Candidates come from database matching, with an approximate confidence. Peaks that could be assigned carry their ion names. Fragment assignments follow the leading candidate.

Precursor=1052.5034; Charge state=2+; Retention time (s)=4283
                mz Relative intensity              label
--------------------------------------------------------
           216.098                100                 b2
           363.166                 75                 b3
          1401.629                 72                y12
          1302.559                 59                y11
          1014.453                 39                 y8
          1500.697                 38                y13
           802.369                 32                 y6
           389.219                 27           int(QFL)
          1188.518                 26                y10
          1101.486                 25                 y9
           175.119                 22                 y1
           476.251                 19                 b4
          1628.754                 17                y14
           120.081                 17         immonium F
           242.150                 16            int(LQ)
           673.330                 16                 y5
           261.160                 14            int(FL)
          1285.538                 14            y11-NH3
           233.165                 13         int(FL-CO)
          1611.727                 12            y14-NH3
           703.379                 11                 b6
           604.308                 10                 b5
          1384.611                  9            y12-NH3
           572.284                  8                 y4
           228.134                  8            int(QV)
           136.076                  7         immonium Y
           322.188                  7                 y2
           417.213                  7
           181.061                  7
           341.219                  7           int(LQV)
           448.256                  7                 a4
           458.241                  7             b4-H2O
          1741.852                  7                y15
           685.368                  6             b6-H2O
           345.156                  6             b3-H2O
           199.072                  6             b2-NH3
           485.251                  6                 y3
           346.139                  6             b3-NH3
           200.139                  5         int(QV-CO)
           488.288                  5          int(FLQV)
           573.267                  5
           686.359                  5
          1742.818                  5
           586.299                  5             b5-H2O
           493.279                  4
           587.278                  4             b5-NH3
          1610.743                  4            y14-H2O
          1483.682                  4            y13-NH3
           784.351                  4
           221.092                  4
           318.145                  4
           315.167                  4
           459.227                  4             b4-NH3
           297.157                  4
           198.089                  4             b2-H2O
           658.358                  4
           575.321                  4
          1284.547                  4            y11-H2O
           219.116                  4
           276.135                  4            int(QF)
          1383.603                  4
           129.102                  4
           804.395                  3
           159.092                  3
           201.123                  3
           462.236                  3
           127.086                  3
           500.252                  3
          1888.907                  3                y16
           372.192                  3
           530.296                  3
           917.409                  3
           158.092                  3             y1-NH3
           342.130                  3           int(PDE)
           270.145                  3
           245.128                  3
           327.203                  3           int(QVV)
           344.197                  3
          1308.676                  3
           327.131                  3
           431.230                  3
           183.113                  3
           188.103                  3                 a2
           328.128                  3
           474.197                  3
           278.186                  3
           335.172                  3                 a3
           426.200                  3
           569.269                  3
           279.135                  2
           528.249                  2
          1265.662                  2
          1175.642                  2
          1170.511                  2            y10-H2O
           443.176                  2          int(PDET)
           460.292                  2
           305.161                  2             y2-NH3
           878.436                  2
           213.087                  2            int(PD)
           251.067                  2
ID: SQFLQVVNSSPDETSYFR
Chance of being right: 99%
Close rivals: none in contention
Formula: C93H138N24O32
Calculated monoisotopic mass: 2102.9909 Da
Precursor error: +0.6 ppm
Intensity explained: 85%
Cleavages seen: 15 of 17
Species: Salpingoeca rosetta
Stretches of unproven order: S1-Q2, P11-D12

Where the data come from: The study examines the function and protein binding partners of the bacterial sulfonolipid IOR-1A, an inhibitor of rosette formation in the choanoflagellate Salpingoeca rosetta. Synthetic photoaffinity IOR probes were applied to live cells or lysates of S. rosetta and of the bacteria Algoriphagus machipongonensis and Echinicola pacifica. After UV crosslinking, probe-bound proteins were enriched and identified by chemical proteomics. The protein sample was treated with trypsin for digestion.